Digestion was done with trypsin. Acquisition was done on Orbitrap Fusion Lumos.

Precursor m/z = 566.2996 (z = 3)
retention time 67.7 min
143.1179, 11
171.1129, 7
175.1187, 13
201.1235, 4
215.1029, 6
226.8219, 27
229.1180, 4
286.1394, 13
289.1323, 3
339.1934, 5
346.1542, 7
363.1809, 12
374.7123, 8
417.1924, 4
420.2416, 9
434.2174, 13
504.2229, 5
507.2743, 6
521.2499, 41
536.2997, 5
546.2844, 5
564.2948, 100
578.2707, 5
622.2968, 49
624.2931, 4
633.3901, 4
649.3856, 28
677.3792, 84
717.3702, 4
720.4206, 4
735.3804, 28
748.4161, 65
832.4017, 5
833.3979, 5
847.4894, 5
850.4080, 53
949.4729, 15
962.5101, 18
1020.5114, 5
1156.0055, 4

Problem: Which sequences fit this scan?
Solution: [TMTpro]-DSGIAVDLTSAGMR (99%)

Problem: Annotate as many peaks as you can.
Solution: 143.12 is int GI-28, 171.11 is int GI, 175.12 is y1, 201.12 is int DL-28, 215.10 is int VD, 229.12 is int DL, 286.14 is int AVD, 289.13 is y2-17, 346.15 is y3-17, 363.18 is y3, 417.19 is y4-17, 420.24 is b1, 434.22 is y4, 504.22 is y5-17, 507.27 is b2, 521.25 is y5, 536.30 is a3, 546.28 is b3-18, 564.29 is b3, 622.30 is y6, 649.39 is a4, 677.38 is b4, 717.37 is y7-18, 720.42 is a5, 735.38 is y7, 748.42 is b5, 832.40 is y8-18, 833.40 is y8-18 iso1, 847.49 is b6, 850.41 is y8, 949.47 is y9, 962.51 is b7, 1020.51 is y10